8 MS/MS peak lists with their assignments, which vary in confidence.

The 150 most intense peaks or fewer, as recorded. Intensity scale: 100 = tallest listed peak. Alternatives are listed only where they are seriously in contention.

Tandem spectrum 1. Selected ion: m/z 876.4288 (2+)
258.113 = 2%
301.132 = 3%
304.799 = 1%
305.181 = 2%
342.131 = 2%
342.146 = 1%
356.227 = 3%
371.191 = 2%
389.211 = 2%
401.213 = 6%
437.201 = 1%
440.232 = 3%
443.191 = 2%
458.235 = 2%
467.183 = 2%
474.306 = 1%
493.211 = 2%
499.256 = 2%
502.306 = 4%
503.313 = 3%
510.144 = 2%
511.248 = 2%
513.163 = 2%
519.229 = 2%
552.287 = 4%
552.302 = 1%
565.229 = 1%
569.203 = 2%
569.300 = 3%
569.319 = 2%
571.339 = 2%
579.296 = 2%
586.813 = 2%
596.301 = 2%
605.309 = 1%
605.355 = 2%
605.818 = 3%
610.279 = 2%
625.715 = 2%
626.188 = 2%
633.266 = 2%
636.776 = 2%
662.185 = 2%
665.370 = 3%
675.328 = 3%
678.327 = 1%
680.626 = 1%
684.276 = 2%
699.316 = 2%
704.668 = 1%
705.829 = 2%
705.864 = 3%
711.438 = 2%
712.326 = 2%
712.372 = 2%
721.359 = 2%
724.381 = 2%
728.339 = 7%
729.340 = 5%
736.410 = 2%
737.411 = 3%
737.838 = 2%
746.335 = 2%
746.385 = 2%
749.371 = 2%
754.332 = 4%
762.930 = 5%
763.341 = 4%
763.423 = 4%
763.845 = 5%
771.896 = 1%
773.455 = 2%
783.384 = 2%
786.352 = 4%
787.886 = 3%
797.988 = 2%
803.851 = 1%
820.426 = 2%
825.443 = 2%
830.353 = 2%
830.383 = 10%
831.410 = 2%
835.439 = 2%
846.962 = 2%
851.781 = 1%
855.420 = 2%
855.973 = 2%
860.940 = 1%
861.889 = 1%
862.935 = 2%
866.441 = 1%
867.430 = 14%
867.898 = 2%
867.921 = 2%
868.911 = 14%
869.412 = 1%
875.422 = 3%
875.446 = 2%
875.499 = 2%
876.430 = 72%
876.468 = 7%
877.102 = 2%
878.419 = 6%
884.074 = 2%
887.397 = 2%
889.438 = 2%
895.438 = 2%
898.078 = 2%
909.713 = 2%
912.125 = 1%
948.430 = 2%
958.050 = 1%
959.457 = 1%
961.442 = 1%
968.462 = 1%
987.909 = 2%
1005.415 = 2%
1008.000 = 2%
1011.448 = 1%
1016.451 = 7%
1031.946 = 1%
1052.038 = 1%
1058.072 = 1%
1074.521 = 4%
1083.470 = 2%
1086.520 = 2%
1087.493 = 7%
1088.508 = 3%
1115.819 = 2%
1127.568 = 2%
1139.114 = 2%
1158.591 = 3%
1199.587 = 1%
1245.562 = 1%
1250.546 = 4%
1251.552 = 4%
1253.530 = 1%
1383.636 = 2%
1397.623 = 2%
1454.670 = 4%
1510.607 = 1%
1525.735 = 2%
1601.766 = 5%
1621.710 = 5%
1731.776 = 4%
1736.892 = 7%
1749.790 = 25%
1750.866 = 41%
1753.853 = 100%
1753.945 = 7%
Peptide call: LLQFYAE[+57.0215]TC[+57.0215]PAPER - 0.70
Marked peaks:
y3: 401.213
a4: 474.306
b4: 502.306
y5-17: 552.287
y5: 569.300
b5: 665.370
y11^2+: 699.316
y6-17: 712.326
b6: 736.410
y12-18^2+: 754.332
y12^2+: 763.341
y12^2+ 13C: 763.845
y7: 830.383
precursor-18^2+: 867.430
precursor-17^2+: 867.898
precursor^2+: 876.430
y8: 1016.451
y9: 1087.493
y10: 1250.546
y10 13C: 1251.552
y11: 1397.623
y13-17: 1621.710

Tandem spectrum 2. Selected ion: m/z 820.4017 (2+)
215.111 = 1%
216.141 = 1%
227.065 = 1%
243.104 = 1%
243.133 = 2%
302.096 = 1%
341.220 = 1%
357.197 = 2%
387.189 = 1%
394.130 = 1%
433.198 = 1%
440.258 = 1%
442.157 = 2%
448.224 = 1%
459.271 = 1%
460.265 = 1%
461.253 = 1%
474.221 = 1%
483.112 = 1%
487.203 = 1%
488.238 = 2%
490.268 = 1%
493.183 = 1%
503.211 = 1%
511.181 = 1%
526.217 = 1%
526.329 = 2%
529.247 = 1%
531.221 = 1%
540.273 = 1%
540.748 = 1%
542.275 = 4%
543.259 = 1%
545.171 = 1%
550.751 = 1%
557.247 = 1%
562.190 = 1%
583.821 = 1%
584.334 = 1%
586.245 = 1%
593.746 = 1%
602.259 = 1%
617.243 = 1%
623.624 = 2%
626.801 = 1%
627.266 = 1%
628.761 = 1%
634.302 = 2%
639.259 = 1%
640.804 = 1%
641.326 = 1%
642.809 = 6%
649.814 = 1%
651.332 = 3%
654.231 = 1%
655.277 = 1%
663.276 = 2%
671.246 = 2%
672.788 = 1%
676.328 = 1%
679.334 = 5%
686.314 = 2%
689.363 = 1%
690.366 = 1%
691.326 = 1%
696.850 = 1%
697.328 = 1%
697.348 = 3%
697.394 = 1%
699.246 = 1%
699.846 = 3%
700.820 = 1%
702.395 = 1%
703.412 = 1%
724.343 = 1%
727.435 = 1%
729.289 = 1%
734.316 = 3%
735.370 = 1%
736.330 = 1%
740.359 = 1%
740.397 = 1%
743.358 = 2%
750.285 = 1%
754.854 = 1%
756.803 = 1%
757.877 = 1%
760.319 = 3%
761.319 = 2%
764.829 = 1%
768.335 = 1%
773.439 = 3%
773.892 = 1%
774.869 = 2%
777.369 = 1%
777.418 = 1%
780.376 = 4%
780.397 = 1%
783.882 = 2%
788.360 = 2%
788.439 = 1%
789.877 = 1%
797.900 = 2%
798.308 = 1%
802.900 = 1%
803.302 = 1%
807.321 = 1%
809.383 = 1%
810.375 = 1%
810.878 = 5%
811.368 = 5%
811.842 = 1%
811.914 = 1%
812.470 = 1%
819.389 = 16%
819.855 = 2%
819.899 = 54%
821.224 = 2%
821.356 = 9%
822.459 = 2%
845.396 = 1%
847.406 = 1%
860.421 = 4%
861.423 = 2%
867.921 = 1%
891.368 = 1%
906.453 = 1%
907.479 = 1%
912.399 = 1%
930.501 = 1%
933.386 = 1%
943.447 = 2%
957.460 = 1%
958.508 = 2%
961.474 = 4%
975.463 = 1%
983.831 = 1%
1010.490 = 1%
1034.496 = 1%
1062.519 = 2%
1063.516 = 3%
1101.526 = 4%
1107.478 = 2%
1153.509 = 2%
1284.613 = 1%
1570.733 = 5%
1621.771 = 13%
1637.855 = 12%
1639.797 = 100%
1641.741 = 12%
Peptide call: [+57.0215]-NALWHTGNTEGQVR - 0.35
Marked peaks:
a2: 215.111
y4: 459.271
b4: 542.275
y11-17^2+: 634.302
y11^2+: 642.809
b5: 679.334
y6: 689.363
b13-18^2+: 724.343
b6: 780.376
y8: 860.421
y8 13C: 861.423
y9: 961.474
b9-18: 1034.496
y11: 1284.613
precursor: 1639.797

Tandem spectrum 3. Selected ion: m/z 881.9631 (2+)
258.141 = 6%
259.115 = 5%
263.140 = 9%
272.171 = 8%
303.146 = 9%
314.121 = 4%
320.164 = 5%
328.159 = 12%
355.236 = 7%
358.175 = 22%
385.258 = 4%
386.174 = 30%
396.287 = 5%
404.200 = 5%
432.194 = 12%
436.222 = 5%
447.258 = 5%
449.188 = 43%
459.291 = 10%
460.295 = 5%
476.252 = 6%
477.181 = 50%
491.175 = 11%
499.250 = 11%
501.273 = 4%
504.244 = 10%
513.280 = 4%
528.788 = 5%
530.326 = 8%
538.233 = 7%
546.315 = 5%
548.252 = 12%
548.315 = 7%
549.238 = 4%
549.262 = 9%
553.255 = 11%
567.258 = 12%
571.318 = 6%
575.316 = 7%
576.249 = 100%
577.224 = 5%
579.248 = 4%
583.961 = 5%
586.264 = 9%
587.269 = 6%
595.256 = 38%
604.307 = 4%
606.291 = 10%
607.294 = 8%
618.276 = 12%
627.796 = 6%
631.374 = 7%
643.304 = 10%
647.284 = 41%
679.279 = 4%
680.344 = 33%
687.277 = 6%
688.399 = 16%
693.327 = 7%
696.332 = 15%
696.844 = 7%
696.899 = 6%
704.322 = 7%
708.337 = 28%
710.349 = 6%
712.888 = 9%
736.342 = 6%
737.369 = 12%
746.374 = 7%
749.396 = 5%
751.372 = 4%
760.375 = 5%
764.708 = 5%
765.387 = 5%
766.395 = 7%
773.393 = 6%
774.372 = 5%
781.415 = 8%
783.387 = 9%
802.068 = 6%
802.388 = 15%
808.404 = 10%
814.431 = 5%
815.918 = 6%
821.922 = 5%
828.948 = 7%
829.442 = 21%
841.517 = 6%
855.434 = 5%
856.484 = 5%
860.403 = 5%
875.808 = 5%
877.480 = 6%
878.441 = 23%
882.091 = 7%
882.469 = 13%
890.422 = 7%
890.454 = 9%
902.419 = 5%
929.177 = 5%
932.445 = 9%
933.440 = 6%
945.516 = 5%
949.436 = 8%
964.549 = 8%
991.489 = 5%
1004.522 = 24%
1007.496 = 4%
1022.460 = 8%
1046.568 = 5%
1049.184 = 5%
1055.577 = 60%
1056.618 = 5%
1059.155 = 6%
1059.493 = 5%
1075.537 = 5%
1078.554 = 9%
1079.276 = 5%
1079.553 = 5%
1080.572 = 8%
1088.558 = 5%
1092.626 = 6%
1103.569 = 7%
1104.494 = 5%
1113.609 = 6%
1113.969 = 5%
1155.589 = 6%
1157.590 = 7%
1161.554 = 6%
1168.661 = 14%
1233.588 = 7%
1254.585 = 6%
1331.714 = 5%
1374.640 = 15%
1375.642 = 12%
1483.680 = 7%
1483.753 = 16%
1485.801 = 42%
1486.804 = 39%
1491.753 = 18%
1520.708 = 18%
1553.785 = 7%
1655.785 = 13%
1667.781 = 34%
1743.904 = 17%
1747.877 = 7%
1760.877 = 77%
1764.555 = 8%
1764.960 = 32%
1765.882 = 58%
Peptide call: TGLC[+57.0215]YLPE[+57.0215]ELAALQK - 0.20; TGLC[+57.0215]YLPEE[+57.0215]LAALQK - 0.20
Marked peaks (best match):
y2-17: 258.141
a4: 404.200
b4: 432.194
y4: 459.291
y4 13C: 460.295
y5: 530.326
a5: 567.258
b5: 595.256
a6: 680.344
b6: 708.337
y12-18^2+: 737.369
y12^2+: 746.374
y9: 1055.577
y10: 1168.661
b10: 1233.588
y11: 1331.714
y12: 1491.753

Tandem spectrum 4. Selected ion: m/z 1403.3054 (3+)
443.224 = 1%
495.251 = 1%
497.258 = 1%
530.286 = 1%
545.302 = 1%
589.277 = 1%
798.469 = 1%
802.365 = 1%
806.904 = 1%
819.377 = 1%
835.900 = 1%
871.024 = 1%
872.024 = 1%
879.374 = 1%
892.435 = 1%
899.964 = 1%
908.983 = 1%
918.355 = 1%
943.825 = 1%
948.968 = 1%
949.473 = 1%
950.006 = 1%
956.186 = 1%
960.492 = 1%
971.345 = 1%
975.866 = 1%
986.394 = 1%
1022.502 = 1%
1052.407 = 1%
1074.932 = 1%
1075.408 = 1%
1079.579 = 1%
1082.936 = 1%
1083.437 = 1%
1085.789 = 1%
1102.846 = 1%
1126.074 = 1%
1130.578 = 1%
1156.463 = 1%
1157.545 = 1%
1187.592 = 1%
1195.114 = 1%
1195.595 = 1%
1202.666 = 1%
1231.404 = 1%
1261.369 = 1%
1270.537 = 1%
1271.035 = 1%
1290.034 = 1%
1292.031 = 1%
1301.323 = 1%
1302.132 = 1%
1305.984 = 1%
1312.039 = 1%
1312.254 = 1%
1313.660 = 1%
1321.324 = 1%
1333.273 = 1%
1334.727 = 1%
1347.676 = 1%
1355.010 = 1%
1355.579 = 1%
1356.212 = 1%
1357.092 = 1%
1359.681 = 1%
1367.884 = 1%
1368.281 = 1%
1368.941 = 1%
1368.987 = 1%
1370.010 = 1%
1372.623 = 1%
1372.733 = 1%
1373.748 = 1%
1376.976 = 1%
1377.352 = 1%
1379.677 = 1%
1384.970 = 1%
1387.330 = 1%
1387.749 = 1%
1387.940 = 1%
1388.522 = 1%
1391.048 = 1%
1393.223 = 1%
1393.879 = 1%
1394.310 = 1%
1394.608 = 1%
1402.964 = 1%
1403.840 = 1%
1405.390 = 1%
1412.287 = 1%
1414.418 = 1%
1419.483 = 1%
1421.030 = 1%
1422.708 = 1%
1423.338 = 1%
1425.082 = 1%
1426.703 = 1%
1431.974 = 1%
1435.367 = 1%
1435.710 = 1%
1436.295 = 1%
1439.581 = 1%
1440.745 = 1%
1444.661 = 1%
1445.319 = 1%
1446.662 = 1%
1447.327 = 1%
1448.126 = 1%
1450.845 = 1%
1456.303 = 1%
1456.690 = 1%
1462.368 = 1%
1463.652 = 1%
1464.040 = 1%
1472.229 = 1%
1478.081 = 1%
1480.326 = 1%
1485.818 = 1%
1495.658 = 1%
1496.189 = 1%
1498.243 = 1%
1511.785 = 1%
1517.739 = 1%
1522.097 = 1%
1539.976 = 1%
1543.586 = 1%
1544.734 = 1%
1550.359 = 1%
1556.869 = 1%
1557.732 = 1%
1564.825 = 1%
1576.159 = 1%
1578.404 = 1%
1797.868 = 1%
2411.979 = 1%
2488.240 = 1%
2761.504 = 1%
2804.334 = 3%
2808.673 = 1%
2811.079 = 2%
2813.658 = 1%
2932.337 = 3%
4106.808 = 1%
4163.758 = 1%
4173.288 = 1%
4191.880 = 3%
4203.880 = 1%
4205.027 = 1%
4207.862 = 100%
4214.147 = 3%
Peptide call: DYGPRPDADSESDNSDNNTIFVQGLGEGVSTDQVGEFFK via the M+1 peak - 0.40
Marked peaks:
b5: 589.277
y15^2+: 806.904
b17^2+: 918.355
y18^2+: 948.968
y18^2+ 13C: 949.473
y19^2+: 1022.502
y10: 1157.545
y12: 1313.660
b13-17: 1388.522
precursor^3+: 1402.964
y17: 1797.868

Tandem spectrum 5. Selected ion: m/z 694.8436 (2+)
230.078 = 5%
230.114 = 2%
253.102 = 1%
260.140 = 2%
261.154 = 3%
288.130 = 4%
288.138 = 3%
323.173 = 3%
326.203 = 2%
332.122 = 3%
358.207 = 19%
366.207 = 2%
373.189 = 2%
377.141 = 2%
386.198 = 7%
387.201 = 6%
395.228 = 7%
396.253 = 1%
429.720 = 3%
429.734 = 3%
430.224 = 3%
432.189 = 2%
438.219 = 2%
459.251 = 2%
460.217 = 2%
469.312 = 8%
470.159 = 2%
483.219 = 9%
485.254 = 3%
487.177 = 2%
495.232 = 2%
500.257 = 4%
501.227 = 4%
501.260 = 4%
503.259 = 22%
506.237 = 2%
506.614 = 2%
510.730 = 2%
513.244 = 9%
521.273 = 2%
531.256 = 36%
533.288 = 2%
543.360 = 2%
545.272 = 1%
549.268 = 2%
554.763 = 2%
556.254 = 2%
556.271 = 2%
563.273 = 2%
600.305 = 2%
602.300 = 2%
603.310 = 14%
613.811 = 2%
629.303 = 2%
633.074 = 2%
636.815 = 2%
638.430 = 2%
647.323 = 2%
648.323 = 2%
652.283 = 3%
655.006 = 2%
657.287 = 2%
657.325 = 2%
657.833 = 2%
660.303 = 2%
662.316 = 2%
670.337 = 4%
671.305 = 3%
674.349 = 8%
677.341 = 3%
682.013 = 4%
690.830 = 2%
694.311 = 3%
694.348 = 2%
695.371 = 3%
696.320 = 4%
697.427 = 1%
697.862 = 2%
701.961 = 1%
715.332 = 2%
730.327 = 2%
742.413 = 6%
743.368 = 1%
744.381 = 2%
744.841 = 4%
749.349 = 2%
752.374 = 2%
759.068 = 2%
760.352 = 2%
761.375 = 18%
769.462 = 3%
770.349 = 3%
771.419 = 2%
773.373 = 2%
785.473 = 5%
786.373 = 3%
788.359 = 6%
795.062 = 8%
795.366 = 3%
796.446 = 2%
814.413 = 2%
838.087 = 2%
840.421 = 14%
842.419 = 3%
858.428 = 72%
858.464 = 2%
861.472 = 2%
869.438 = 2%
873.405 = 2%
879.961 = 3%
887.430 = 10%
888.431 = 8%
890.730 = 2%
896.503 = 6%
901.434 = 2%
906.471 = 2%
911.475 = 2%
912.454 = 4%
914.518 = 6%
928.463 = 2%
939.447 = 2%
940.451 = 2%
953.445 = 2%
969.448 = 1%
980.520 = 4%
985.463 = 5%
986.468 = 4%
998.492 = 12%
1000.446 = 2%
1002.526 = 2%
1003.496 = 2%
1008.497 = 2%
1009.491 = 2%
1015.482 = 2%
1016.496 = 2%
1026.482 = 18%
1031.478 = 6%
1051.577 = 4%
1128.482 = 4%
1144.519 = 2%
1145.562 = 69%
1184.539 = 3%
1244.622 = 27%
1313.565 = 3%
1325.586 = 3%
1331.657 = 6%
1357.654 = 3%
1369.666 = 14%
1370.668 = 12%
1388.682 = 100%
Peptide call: GSVFS[-18.0106]APSASGTPNK - 0.85
Precursor error: -0.4 ppm | Intensity explained: 55% | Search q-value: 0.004
Marked peaks:
y2: 261.154
y3: 358.207
b4-18: 373.189
internal-VFS[-18.0106]A: 387.201
y9^2+: 429.720
y4: 459.251
b5: 460.217
internal-PSASGT: 501.227
a6: 503.259
b6-18: 513.244
b6: 531.256
y6: 603.310
y13-18^2+: 613.811
y7-17: 657.325
y7: 674.349
b8: 715.332
y8-18: 743.368
y8: 761.375
b9: 786.373
y9-18: 840.421
y9: 858.428
b10: 873.405
y10-17: 912.454
y11: 998.492
b12: 1031.478
y12: 1145.562
y13: 1244.622
y14: 1331.657
precursor: 1388.682

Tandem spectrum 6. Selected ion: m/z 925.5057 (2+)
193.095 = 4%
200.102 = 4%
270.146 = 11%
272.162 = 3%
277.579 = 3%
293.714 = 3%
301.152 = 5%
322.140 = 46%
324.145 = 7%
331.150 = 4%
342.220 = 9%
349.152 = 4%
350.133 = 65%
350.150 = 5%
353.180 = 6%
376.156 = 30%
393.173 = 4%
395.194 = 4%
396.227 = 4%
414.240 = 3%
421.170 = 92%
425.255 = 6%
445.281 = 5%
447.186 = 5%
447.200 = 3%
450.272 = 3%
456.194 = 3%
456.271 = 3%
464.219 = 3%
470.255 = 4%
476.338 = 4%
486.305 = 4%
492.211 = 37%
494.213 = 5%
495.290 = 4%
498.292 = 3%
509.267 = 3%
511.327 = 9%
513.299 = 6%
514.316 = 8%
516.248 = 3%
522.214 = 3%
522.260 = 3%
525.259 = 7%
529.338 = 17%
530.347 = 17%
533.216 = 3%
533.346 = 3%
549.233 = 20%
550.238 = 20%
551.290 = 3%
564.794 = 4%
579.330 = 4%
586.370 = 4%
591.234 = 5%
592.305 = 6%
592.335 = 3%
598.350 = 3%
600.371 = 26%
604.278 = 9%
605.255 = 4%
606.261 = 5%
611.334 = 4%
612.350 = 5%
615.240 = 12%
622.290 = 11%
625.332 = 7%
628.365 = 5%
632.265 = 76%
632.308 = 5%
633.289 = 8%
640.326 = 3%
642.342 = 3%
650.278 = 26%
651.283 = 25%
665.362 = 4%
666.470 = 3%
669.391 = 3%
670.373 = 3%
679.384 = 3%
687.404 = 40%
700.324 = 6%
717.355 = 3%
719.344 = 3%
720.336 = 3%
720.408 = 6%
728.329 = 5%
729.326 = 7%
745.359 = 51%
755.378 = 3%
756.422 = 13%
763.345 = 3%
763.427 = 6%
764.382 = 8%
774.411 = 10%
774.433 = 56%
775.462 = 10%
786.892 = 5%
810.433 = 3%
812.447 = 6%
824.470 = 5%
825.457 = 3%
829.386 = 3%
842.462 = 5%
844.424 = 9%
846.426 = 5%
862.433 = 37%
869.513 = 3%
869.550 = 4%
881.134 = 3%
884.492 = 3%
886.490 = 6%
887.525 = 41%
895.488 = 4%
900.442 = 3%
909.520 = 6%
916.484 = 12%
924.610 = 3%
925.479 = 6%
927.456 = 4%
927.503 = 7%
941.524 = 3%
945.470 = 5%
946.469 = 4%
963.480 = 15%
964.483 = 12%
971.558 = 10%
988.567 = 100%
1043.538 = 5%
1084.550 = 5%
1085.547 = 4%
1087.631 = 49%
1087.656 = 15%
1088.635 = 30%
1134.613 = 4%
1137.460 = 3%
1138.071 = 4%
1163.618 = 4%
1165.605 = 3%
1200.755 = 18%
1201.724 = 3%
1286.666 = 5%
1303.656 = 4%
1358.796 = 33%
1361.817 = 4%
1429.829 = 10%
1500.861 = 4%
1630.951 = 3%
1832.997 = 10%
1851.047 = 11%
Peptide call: [+57.0215]-YEAAGTLVTLSSAPTAIK - 0.75
Marked peaks:
a1: 193.095
internal-AAG: 200.102
internal-APT: 270.146
internal-GTL: 272.162
internal-AAGT: 301.152
a2: 322.140
b2: 350.133
a3: 393.173
b3: 421.170
b4: 492.211
y5-18: 511.327
y5: 529.338
b5: 549.233
y6: 600.371
b6-18: 632.265
b6: 650.278
y7-18: 669.391
y7-17: 670.373
y7: 687.404
b7-18: 745.359
y8-18: 756.422
y8: 774.433
b8-18: 844.424
b8: 862.433
y9-18: 869.513
y9: 887.525
precursor-18^2+: 916.484
b9-18: 945.470
b9-18 13C: 946.469
b9: 963.480
b9 13C: 964.483
y10-17: 971.558
y10: 988.567
y11: 1087.631
y11 13C: 1088.635
b13-18: 1303.656
y14: 1358.796
y15: 1429.829
y16: 1500.861

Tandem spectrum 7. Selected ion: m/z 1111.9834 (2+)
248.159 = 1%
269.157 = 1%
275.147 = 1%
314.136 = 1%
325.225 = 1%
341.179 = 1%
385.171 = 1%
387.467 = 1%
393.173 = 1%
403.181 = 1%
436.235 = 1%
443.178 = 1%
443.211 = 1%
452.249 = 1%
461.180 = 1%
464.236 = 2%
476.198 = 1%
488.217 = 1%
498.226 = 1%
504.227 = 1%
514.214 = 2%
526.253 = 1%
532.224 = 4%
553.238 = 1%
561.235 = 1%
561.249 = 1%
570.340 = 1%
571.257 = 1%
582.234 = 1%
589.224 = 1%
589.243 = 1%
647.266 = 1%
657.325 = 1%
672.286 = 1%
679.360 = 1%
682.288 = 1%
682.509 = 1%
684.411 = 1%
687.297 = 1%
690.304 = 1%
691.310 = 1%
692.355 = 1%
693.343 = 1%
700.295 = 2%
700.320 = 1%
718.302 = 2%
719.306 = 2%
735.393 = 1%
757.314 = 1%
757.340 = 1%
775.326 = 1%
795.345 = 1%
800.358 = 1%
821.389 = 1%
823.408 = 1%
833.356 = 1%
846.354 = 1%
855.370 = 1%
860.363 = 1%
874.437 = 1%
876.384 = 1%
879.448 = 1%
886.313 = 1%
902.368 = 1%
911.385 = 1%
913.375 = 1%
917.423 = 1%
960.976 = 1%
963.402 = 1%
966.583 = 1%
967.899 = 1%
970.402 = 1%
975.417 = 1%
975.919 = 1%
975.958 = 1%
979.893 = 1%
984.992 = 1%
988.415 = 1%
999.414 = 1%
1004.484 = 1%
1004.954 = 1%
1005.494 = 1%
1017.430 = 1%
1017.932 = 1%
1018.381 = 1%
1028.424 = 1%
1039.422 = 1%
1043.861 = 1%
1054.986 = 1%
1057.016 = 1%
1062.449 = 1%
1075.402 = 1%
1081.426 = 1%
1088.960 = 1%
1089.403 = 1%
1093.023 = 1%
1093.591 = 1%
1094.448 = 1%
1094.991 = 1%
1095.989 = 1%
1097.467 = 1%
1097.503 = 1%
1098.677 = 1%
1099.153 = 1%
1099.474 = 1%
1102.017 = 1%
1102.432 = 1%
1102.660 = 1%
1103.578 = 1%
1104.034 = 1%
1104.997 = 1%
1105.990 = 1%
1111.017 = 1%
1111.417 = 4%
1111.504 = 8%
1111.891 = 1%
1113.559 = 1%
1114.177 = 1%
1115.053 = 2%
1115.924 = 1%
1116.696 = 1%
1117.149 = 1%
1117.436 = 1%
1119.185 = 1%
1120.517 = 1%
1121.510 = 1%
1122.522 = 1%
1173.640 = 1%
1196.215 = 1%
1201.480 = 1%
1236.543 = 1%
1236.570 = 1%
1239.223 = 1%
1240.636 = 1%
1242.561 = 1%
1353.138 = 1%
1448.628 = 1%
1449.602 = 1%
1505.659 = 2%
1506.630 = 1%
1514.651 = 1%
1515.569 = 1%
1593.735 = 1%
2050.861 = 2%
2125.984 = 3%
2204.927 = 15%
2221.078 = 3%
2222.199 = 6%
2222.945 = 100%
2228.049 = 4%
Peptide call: TATEEWGT[-18.0106]EDWNEDLSETK - 0.10; TATEEWGTED[-18.0106]WNEDLSETK - 0.05; TATEEWGTEDWNED[-18.0106]LSETK - 0.05; TATEEWGTE[-18.0106]DWNEDLSETK - 0.05
Marked peaks (best match):
y2: 248.159
b4-18: 385.171
b4: 403.181
y4: 464.236
a5: 504.227
b5-18: 514.214
b5: 532.224
y9^2+: 561.249
y6: 692.355
b6-18: 700.295
b6: 718.302
b6 13C: 719.306
b7-18: 757.314
b7: 775.326
y7: 821.389
y14^2+: 846.354
y15-17^2+: 902.368
y8-18: 917.423
y16^2+: 975.417
y16^2+ 13C: 975.919
y17-17^2+: 1017.430
y17-17^2+ 13C: 1017.932
b10: 1102.432
y10: 1236.543
y12: 1448.628
y13: 1505.659
y17: 2050.861
precursor: 2222.945

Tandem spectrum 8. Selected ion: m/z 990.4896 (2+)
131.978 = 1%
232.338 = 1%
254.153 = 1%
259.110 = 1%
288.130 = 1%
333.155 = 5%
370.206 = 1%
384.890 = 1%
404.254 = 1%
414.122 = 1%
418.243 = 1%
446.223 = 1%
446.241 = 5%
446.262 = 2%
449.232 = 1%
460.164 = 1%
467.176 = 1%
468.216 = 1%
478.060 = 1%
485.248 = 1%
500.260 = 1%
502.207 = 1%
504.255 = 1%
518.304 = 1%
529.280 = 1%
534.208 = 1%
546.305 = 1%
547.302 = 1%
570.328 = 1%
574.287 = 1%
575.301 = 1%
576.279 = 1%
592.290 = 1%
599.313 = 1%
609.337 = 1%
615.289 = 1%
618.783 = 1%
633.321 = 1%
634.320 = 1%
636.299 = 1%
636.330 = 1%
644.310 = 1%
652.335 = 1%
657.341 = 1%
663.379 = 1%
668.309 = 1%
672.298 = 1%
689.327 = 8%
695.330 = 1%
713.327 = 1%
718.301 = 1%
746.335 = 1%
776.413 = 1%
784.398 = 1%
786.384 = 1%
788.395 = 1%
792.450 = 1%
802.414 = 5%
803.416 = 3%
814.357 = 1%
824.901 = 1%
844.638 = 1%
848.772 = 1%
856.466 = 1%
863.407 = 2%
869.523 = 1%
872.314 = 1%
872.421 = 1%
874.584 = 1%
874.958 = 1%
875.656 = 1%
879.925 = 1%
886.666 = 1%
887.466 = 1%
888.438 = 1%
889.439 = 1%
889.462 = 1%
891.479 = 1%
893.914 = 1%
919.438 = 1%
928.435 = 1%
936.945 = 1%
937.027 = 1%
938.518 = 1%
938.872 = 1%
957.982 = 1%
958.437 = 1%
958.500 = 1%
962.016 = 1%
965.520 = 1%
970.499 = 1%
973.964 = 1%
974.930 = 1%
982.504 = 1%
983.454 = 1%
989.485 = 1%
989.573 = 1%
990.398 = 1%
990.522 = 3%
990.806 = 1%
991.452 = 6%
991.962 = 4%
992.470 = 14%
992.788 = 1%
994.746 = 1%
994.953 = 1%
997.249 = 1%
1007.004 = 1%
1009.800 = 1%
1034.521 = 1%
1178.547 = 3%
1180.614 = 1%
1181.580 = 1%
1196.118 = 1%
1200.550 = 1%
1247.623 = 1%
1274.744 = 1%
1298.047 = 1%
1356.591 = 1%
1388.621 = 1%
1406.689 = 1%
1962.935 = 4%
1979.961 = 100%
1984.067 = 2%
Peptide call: [+57.0215]-FQIQDISVETEDNKEK - 0.40
Marked peaks:
b2: 333.155
internal-QIQ: 370.206
y3: 404.254
a3: 418.243
b3: 446.241
internal-TEDN: 460.164
a4: 546.305
b4: 574.287
y5: 633.321
b5-17: 672.298
b5: 689.327
y12-17^2+: 695.330
b6-18: 784.398
b6: 802.414
b6 13C: 803.416
y7: 863.407
b7-17: 872.421
y15-17^2+: 879.925
y15^2+: 888.438
b8-18: 970.499
y8: 992.470
y10: 1178.547
y12: 1406.689
precursor: 1979.961

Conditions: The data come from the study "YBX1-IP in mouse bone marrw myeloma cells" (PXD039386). Species of origin: Mus musculus. Sample details: material: bone marrow myeloma cells; treatment: immunoprecipitation with anti-YBX1 antibody; extract: YBX1 immunoprecipitate, in-gel trypsin digest. Protein cleavage by trypsin. Setup: Q Exactive HF, CID.